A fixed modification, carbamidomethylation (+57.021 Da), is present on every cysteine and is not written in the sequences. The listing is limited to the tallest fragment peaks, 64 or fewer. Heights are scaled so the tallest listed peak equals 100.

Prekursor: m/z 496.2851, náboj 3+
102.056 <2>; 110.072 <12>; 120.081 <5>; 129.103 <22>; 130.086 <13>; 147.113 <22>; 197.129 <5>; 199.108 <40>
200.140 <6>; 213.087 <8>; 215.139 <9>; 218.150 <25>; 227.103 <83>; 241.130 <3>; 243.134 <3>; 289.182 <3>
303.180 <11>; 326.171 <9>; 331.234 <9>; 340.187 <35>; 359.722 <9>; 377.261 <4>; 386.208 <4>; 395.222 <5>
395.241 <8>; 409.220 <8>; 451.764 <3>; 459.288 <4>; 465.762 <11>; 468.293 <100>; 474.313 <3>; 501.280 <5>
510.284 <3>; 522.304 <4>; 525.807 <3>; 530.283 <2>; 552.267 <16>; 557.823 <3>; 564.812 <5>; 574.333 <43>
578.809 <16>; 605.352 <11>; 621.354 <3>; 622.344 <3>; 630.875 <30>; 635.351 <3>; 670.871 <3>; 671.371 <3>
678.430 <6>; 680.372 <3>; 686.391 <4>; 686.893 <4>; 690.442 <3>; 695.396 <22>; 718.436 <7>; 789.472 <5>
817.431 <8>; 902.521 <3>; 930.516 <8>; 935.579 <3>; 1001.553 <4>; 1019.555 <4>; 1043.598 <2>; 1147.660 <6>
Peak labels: y1 +K = 147.113; y2 +A = 218.150; y3 +L = 331.234; y4 +H = 468.293; y6 +PL = 678.430; y8 +TR = 935.579; y9²⁺ +D = 525.807; y10 +P = 1147.660; y10²⁺ = 574.333; y11²⁺ +L = 630.875; y12²⁺ +E = 695.396; b2 +PE = 227.103; b3 +L = 340.187; b5 +PD = 552.267; b9 = 1019.555; b9²⁺ = 510.284; b10²⁺ +H = 578.809; b11²⁺ +L = 635.351; b12²⁺ +A = 670.871; y1-H2O = 129.103; y1-NH3 = 130.086; y2-H2O = 200.140; y8-H2O²⁺ = 459.288; y12-H2O²⁺ = 686.391; b9-H2O²⁺ = 501.280; a2 = 199.108; internal PD = 213.087; internal EL-CO = 215.139; internal EL = 243.134; internal LPD = 326.171; internal PDTRPL = 680.372; imm E = 102.056; imm H = 110.072; b12²⁺+i = 671.371; y12-H2O²⁺+i = 686.893
Putative peptide: PELPDTRPLHLAK
ID confidence: 0.99
Next best: none
Mods: none; Chemical formula: C67H111N19O19; Precursor mass error: +2.1 ppm; Share of listed intensity explained: 79%; Backbone bonds with an ion: 10 of 12

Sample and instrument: In terms of species, the sample is from Homo sapiens. Recorded for this sample: strain: SH-SY5Y; material: cells; genotype: tetracycline-inducible TrkA expression, induced; treatment: NGF with and without cycloheximide, unstimulated control (SILAC mix); method: Q Exactive, triple SILAC labelling; extract: phosphopeptides, SCX fractionation and TiO2 enrichment; silac time points: 0 min, 120 min, 120 min with cycloheximide; fraction: SCX S03_S04_S05_S06. Fragmentation method: HCD.